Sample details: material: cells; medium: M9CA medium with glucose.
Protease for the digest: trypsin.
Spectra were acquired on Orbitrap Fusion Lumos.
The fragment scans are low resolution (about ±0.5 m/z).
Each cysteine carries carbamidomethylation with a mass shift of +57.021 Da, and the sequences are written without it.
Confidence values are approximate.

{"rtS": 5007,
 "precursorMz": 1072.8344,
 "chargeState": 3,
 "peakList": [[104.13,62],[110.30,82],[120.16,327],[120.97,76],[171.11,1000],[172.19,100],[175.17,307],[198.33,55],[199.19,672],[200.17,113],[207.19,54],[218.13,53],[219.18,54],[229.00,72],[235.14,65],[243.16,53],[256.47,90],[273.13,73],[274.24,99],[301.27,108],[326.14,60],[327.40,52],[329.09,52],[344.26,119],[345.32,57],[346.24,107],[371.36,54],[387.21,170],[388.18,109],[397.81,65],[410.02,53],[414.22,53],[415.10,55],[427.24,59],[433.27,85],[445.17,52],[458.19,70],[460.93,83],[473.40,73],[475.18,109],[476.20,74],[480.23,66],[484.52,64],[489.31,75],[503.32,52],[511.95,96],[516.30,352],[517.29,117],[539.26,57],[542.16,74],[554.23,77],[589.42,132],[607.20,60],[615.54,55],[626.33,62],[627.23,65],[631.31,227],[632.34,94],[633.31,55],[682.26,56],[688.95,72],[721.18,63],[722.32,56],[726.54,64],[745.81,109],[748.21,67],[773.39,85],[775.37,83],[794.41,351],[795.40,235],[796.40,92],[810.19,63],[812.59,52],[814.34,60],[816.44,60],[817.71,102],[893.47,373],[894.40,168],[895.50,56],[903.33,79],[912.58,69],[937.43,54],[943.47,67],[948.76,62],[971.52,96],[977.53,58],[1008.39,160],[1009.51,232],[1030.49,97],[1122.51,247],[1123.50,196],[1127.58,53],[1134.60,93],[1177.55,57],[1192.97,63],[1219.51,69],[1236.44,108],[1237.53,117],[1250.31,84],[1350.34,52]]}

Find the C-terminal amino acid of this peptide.
R = arginine.

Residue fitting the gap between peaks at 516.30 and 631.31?
Delta = 115.01; match: aspartate (D) (residue mass 115.03).

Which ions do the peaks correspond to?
{"y1 +R": 175.17, "y2 +V": 274.24, "y3 +L": 387.21, "y4 +E": 516.30, "y5 +D": 631.31, "y6 +Y": 794.41, "y7 +V": 893.47, "y8 +D": 1008.39, "y9 +N": 1122.51, "y10 +N": 1236.44, "b2 +VV": 199.19, "b3 +F": 346.24, "b4 +S": 433.27, "b6 +SS": 607.20, "b9 +NIH": 971.52, "b10 +Y": 1134.60, "b14^2": 745.81, "y10-NH3": 1219.51, "b8-H2O": 816.44, "a2": 171.11, "a9": 943.47, "imm M": 104.13, "imm F": 120.16, "y4 isotope": 517.29, "y5 isotope": 632.34, "y7 isotope": 894.40}

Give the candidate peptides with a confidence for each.
VVFSSSNIHYLQGGSDGTMNNDVYDELVR, near certain

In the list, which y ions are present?
y1, y2, y3, y4, y5, y6, y7, y8, y9 and y10.

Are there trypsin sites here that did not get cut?
Missed cleavages: none.

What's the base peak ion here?
The ion observed at m/z 171.11 is a2. It represents the first 2 residues (VV), charge 1+, minus CO.